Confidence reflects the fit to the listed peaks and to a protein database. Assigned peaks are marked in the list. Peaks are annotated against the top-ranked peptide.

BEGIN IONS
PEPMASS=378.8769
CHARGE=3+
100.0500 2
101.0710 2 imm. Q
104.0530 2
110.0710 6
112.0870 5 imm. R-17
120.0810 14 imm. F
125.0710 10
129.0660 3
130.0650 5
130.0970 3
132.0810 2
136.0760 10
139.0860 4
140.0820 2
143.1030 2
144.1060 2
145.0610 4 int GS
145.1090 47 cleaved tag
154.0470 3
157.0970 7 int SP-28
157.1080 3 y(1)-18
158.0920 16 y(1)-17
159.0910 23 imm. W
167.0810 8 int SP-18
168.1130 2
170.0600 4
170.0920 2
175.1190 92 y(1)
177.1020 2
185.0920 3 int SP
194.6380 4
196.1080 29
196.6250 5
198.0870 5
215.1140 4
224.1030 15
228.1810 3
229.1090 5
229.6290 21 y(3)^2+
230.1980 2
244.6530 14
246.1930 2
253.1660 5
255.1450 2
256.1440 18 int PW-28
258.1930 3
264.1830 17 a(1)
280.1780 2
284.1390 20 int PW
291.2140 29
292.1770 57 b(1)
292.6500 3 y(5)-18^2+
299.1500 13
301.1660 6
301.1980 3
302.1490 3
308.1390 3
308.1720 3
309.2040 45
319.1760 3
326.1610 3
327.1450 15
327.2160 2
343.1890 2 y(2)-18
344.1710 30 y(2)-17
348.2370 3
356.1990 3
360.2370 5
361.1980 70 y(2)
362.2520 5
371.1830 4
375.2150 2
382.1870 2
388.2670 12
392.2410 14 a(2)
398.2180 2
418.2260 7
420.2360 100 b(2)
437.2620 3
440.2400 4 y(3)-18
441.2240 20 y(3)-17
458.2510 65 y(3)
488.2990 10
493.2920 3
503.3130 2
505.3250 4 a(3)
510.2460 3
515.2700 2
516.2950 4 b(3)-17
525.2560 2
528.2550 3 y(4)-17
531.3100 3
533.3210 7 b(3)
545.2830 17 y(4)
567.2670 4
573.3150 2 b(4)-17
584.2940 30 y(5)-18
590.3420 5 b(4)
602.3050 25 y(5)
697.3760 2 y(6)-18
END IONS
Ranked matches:
1. (+144.10)-FQLGSPWR: 0.50
2. (+144.10)-FQIGSPWR: 0.50
These differ only by I and L, which have the same mass.
Observed mass: 1133.609 Da

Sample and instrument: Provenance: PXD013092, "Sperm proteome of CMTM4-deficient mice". The biological material was derived from Mus musculus. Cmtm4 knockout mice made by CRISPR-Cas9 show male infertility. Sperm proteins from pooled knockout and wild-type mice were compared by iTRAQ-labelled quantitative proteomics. The sample: material: sperm; itraq mix: Cmtm4 knockout and wild type. Digestion protease: trypsin. Instrument: Q Exactive.